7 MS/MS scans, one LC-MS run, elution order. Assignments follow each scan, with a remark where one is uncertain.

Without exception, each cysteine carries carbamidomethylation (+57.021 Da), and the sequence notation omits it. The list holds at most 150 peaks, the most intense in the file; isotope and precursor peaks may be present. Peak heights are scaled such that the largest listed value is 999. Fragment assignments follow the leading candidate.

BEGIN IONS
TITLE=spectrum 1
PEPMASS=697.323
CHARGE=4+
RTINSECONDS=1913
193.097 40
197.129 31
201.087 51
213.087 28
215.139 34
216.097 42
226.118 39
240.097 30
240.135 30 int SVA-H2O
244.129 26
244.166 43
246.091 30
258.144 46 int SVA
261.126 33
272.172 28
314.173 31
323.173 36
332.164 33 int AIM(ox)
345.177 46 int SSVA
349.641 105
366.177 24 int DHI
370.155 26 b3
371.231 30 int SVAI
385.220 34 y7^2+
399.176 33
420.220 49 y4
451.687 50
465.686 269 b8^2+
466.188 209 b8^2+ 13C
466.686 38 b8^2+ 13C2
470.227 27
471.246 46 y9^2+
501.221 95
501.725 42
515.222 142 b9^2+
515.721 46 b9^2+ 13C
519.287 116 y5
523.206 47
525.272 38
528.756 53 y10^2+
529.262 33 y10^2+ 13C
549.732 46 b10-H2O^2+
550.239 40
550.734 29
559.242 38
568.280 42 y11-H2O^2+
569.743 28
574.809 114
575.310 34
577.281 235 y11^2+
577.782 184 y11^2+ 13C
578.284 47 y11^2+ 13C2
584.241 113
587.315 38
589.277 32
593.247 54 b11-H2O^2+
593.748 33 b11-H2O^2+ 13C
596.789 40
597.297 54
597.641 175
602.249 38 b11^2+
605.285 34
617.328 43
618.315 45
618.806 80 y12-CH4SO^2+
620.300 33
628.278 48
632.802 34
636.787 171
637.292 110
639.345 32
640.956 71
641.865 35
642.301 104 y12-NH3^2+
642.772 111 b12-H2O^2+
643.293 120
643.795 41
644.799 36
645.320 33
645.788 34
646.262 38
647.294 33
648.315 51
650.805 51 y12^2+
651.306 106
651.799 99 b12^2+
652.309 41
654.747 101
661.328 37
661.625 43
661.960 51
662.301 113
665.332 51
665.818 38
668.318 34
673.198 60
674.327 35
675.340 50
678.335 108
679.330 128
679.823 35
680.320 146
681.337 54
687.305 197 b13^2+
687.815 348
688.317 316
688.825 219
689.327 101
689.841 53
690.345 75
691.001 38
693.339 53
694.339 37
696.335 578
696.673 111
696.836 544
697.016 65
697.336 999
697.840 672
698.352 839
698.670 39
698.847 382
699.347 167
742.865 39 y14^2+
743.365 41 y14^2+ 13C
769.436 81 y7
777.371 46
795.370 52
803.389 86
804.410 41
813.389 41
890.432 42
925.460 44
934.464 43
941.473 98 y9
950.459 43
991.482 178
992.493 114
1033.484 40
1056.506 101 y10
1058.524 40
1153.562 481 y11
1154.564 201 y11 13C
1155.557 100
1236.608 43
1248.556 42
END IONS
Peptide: TMHGHDHNVSSVAIM(ox)PN(deam)GDHIVSASR [highly likely]
PTMs: oxidation on M15 and deamidation on N17
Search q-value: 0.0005
Residues whose order the peaks leave open: T1-H3, G4-N8, G18-D19, H20-I21, S23-R26

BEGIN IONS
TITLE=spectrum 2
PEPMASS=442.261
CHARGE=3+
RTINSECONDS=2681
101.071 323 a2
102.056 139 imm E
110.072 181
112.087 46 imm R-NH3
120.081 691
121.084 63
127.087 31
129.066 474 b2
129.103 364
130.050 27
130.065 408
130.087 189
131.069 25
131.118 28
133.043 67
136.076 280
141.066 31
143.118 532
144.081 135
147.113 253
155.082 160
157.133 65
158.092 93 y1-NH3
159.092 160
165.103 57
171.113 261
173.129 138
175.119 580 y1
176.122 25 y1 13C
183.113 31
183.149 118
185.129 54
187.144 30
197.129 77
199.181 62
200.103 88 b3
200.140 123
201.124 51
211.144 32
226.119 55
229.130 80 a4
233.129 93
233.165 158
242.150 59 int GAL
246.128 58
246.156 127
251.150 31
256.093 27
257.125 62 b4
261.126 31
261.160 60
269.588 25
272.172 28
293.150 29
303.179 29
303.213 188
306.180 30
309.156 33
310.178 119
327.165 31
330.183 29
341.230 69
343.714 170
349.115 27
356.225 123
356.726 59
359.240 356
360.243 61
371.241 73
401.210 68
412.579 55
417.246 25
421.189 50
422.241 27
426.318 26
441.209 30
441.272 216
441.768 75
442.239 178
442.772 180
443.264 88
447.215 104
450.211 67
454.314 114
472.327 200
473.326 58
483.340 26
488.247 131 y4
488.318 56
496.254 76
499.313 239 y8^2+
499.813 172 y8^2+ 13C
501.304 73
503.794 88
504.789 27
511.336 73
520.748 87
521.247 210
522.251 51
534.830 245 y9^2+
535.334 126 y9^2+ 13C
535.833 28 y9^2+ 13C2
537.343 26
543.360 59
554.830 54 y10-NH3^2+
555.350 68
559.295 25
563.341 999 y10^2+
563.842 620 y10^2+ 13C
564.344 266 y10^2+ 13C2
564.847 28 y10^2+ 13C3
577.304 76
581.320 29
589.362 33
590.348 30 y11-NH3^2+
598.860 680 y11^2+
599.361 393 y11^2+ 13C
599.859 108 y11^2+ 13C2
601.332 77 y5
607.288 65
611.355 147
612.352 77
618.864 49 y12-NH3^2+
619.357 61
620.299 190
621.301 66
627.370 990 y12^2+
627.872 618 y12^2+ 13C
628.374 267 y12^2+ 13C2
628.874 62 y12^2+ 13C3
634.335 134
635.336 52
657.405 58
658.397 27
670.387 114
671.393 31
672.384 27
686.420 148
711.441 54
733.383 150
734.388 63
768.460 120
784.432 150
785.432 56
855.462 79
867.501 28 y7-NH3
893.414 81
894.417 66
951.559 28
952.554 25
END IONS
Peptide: AGAGALLR(me)LPSER [highly likely]
PTMs: methylation on R8
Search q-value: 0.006
Residues whose order the peaks leave open: L6-R8, P10-E12

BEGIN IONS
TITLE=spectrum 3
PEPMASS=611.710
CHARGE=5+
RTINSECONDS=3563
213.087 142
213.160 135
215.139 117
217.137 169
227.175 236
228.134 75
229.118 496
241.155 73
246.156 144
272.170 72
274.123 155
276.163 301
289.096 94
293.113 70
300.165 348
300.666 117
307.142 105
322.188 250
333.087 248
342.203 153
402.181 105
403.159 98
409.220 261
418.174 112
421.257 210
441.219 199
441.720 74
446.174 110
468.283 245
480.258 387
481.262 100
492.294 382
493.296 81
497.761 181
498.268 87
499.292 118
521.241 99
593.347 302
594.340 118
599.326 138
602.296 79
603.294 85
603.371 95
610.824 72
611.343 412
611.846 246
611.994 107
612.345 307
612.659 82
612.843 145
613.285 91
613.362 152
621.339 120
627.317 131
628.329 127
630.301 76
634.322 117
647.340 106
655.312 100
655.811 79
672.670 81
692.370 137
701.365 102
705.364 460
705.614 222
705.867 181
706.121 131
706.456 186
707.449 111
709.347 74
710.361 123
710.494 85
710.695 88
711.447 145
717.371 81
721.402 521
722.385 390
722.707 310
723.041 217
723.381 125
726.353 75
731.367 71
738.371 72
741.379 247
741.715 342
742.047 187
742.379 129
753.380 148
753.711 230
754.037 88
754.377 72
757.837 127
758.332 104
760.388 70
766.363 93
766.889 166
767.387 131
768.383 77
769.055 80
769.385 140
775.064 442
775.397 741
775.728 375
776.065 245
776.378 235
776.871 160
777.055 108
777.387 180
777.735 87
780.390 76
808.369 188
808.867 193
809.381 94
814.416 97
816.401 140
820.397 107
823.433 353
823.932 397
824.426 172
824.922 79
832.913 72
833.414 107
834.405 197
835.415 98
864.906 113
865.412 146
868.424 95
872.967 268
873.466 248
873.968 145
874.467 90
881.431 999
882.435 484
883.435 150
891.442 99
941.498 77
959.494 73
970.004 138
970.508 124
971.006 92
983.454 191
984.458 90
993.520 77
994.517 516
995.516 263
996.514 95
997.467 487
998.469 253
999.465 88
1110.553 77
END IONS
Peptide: unknown

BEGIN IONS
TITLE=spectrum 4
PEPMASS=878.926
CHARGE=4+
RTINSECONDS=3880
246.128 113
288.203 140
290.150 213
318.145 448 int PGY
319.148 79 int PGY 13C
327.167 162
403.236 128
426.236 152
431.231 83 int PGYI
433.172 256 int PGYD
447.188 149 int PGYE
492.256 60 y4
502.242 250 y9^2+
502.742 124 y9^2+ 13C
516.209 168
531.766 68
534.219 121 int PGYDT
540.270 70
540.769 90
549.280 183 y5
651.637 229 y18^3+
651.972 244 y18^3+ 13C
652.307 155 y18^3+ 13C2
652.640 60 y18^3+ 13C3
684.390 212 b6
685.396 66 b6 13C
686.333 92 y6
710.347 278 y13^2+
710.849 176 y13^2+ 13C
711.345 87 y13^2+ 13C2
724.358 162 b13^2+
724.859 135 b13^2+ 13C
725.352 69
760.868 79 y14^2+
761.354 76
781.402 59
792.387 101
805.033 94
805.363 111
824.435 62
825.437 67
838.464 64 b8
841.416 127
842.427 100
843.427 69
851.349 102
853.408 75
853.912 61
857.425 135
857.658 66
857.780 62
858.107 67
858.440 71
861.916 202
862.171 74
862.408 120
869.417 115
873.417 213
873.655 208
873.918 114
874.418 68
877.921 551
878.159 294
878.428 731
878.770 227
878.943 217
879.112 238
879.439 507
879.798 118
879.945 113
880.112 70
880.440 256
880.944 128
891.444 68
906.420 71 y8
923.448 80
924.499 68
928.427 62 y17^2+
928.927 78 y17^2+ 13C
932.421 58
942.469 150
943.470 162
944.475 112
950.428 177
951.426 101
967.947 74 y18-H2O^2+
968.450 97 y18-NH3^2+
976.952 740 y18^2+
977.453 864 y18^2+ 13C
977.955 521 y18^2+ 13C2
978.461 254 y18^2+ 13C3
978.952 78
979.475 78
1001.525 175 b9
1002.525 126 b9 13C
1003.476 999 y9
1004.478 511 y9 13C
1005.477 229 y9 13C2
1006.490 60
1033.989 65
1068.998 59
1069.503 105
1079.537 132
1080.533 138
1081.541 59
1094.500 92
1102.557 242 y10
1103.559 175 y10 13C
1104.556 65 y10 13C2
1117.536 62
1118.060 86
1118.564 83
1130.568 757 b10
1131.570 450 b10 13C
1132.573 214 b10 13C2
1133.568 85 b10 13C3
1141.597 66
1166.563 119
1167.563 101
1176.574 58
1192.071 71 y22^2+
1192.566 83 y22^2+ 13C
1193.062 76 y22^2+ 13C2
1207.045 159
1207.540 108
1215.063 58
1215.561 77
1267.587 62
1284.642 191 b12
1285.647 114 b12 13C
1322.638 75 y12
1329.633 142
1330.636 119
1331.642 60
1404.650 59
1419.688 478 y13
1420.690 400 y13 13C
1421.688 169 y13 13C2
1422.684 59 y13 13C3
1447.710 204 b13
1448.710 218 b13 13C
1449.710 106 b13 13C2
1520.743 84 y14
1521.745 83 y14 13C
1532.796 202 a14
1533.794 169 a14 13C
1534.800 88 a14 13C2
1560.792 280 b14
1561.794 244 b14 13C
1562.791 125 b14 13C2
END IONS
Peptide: MLSRPVPGYEPGYIPGYDTPGYVPGYHGPGYR [almost certain]
PTMs: none
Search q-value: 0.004
Residues whose order the peaks leave open: M1-V6, P7-G8, P11-G12, G16-D18, G21-Y22, G25-Y26, P29-R32

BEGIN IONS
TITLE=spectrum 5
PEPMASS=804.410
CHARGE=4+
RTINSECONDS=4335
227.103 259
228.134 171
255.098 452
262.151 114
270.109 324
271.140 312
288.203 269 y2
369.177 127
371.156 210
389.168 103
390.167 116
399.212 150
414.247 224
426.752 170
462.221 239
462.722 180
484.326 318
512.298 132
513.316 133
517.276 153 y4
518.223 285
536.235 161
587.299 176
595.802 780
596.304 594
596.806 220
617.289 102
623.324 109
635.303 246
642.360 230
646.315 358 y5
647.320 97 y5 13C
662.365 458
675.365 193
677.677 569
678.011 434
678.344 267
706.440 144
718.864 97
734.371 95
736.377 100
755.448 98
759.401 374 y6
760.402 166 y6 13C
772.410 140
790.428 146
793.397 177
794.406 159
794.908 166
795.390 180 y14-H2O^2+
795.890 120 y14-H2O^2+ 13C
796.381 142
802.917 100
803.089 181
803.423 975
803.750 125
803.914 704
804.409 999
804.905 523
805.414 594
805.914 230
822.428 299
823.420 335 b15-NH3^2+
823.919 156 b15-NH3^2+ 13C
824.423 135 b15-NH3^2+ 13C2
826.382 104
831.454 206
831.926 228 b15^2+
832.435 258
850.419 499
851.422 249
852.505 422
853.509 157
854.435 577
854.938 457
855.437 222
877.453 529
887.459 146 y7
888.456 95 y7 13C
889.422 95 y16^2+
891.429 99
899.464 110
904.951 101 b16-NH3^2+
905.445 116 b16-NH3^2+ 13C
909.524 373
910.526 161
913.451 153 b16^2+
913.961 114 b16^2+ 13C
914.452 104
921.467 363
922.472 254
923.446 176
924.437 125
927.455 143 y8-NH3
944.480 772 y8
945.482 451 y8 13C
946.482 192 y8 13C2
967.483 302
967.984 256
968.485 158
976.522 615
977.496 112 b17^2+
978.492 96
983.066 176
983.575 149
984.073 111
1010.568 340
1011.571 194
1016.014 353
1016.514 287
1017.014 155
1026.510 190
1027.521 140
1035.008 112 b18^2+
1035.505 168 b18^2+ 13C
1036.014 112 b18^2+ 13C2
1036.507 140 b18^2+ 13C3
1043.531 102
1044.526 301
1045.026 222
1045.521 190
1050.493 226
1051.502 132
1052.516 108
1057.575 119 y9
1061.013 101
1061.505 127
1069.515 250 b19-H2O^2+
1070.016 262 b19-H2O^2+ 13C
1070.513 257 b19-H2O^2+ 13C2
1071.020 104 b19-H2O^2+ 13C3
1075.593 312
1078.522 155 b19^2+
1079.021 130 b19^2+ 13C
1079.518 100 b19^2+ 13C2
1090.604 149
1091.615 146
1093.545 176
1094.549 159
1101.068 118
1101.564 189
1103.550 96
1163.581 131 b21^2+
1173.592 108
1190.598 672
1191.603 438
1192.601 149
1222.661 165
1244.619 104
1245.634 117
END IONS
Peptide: QILELEERHSAEVAGYQDSIGQLENDLR selected as M+2 [highly likely]
PTMs: none
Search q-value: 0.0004
Residues whose order the peaks leave open: Q1-E12, V13-G15, N25-D26, L27-R28

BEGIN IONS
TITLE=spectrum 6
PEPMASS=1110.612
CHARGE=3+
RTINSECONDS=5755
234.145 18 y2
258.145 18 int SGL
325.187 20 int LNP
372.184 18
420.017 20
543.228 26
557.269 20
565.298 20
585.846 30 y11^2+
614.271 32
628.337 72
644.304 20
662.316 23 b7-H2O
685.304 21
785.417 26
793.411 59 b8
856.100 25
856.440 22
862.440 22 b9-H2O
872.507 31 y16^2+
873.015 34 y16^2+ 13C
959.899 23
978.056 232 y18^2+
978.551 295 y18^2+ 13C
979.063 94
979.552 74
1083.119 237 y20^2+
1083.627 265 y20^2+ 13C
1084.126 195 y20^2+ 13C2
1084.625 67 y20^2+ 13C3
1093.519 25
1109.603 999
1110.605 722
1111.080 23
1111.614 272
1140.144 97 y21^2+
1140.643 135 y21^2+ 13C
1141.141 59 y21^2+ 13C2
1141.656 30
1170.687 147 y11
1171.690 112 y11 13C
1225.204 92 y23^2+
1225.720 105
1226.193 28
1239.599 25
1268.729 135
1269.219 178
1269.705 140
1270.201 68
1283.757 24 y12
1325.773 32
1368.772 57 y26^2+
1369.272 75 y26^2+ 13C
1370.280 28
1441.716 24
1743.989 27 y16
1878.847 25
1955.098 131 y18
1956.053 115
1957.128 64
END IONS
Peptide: FSTSGLSISGLNPLPNPSYLLPPRILSATTSK selected as M+1 [highly likely]
PTMs: none
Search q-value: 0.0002
Residues whose order the peaks leave open: F1-L6, S7-I8, G10-L11, P13-L14, P15-N16, P17-L20, P22-T30, S31-K32

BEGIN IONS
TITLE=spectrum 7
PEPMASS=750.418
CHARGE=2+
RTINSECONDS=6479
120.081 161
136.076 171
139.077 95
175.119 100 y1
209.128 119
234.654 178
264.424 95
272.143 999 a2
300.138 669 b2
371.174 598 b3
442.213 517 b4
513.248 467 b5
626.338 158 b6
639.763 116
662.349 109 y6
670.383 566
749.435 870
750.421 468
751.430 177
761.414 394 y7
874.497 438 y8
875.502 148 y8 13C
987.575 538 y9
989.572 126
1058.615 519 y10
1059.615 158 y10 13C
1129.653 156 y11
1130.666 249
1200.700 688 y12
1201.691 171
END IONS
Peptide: (+26)-CLAAALIVLTESGR [highly likely]
PTMs: an acetaldehyde adduct on the N-terminus
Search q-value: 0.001
Residues whose order the peaks leave open: C1-L2, L9-G13

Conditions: The study's record names Homo sapiens and Mus musculus. Recorded for this sample: strain: hiPSC-derived induced neurons; material: induced neurons; time: 3 weeks; extract: postsynaptic density fraction. Enzyme used for proteolysis: trypsin. Spectra were recorded on Q Exactive using HCD fragmentation.